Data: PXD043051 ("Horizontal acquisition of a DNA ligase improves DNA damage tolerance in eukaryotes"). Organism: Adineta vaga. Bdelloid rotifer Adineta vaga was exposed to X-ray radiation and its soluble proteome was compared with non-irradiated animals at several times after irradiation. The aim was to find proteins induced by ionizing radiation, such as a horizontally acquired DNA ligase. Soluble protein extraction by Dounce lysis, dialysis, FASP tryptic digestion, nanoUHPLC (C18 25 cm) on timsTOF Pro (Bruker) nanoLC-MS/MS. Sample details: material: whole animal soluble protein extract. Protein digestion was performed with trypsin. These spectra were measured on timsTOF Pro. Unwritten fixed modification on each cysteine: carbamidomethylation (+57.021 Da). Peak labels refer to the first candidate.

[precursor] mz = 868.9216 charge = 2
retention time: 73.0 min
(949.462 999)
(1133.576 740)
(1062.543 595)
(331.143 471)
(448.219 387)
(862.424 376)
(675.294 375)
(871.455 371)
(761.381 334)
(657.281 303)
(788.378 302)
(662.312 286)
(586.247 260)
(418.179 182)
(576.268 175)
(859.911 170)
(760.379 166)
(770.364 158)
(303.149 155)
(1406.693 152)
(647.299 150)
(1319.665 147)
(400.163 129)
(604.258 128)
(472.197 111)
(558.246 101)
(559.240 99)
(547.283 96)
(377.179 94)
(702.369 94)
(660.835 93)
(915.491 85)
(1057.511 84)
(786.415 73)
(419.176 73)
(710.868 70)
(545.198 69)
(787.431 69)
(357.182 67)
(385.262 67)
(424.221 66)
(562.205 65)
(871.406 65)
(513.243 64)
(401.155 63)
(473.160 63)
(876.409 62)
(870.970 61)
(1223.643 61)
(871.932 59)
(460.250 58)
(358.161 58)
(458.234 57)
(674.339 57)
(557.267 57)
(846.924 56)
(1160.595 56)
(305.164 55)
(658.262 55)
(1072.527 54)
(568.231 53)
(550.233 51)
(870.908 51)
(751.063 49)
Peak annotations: y3 at 377.179; y4 at 448.219; y5 at 547.283; y6 at 662.312; y7 at 761.381; y8 at 862.424; y9 at 949.462; y10 at 1062.543; y11 at 1133.576; y12 at 1319.665; y13 at 1406.693; b3 at 331.143; b4 at 418.179; b5 at 604.258; b6 at 675.294; b7 at 788.378; b4-H2O at 400.163; b5-H2O at 586.247; b6-H2O at 657.281; b7-H2O at 770.364; b10-H2O at 1057.511; a3 at 303.149; a6 at 647.299; a7 at 760.379; parent-H2O²⁺ at 859.911
Proposed sequence: CGISWALSTVDVASDR 99%
Modifications: only the fixed ones | Molecular formula: C73H117N21O26S | Theoretical neutral mass: 1735.8199 Da | Explained intensity: 71% | Bonds covered: 11 of 15 | Observed mass: 1735.829 Da | Stretches of unproven order: C1-I3, S14-R16